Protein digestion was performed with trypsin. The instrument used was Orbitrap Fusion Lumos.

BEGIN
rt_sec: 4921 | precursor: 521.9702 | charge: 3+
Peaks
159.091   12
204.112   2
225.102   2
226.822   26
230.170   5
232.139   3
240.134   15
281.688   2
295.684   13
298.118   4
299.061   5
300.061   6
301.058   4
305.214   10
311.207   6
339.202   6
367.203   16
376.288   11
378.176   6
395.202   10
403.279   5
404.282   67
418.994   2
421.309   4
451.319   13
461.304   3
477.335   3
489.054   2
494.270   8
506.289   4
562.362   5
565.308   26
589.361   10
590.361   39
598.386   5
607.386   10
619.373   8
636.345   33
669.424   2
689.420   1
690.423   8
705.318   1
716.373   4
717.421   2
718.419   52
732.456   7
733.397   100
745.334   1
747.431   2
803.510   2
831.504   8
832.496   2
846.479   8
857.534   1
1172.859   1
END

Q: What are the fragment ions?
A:
232.139: y(2) +GR
395.202: y(3) +Y
494.270: y(4) +V
565.308: y(5) +A
636.345: y(6) +A
733.397: y(7) +P
367.203: y(7)++
846.479: y(8) +L
404.282: b(1) +[TMTpro]-V
590.361: b(2) +W
718.419: b(3) +Q
831.504: b(4) +L
378.176: y(3)-NH3
716.373: y(7)-NH3
376.288: a(1)
562.362: a(2)
690.423: a(3)
803.510: a(4)
240.134: PAA internal
339.202: QLP internal
159.091: W immonium
305.214: tag ion

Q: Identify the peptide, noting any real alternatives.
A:
#1 [TMTpro]-VWQLPAAVYGR (high, 99%)